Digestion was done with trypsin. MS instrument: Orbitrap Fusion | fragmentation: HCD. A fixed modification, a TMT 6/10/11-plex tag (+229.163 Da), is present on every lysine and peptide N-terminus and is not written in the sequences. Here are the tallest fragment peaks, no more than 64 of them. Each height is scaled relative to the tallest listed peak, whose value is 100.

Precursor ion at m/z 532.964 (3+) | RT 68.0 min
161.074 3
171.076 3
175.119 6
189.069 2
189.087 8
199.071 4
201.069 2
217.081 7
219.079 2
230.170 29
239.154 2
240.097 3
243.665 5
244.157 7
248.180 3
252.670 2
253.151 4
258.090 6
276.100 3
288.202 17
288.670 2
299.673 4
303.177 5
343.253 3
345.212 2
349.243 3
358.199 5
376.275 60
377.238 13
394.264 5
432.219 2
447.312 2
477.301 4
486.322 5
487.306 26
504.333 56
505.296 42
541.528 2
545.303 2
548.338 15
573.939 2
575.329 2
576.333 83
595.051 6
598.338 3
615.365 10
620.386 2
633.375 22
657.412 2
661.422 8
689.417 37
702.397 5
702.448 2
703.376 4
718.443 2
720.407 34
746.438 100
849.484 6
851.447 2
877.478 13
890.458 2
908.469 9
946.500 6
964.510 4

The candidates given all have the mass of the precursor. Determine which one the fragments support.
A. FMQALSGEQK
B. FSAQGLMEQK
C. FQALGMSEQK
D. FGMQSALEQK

C

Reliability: 0.99
Annotation:
- 161.074: int. GM-CO
- 189.069: int. GM
- 189.087: int. SE-CO
- 199.071: int. SE-H2O
- 201.069: int. MS-H2O
- 217.081: int. SE
- 219.079: int. MS
- 230.170: cleaved tag
- 244.157: y2-NH3++
- 252.670: y2++
- 258.090: int. GMS-H2O
- 276.100: int. GMS
- 349.243: a1
- 376.275: y1
- 377.238: b1
- 477.301: a2
- 486.322: y2-H2O
- 487.306: y2-NH3
- 504.333: y2
- 505.296: b2
- 548.338: a3
- 576.333: b3
- 615.365: y3-H2O
- 633.375: y3
- 661.422: a4
- 689.417: b4
- 702.397: y4-H2O
- 703.376: y4-NH3
- 718.443: a5
- 720.407: y4
- 746.438: b5
- 849.484: a6
- 851.447: y5
- 877.478: b6
- 890.458: y6-H2O
- 908.469: y6
- 946.500: b7-H2O
- 964.510: b7